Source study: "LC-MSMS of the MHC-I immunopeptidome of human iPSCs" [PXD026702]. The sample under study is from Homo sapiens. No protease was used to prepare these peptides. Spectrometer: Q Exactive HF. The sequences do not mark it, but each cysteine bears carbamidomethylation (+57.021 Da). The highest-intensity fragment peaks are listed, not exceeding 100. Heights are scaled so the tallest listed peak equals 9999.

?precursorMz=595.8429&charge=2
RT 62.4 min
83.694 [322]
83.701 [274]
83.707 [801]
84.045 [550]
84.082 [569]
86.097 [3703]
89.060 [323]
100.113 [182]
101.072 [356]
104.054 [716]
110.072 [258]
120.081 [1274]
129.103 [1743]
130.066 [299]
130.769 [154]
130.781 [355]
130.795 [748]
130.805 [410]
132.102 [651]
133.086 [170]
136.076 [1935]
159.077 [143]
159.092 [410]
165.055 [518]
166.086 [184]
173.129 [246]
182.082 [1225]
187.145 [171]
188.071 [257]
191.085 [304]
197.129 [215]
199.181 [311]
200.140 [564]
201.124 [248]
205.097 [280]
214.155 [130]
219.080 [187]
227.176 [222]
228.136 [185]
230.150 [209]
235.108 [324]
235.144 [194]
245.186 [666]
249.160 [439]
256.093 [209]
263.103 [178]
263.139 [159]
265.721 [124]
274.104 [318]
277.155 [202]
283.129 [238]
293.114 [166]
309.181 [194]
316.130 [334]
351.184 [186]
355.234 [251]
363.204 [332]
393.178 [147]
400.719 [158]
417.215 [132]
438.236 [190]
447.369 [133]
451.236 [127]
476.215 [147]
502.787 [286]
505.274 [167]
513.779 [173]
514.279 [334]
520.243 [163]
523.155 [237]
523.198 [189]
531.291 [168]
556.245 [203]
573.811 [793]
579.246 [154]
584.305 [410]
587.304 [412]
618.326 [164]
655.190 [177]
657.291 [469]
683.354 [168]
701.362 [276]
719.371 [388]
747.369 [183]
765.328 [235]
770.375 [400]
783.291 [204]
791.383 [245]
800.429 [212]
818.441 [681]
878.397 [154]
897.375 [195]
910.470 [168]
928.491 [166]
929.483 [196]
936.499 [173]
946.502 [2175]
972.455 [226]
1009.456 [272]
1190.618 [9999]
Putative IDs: {"AKYPASTVQIL": "99%"}
Mods: none
Monoisotopic mass: 1189.6707 Da
Precursor mass error: +0.5 ppm
Share of listed intensity explained: 30%
Organism: Homo sapiens
Precursor neutral mass: 1189.671 Da
Order not shown by the fragments: A1-K2, P4-A5
Fragment matches: {"y1": 132.102, "y2": 245.186, "b2": 200.140, "b3": 363.204, "b5": 531.291, "b6": 618.326, "b7": 719.371, "b8": 818.441, "b9": 946.502, "y2-H2O": 227.176, "y3-H2O": 355.234, "b7-H2O": 701.362, "b7-H2O(2+)": 351.184, "b8-H2O": 800.429, "b8-H2O(2+)": 400.719, "b9-H2O": 928.491, "internal-PASTVQ": 584.305, "imm Q-NH3": 84.045, "imm K-NH3": 84.082, "imm L/I": 86.097, "imm Q": 101.072, "imm Y": 136.076}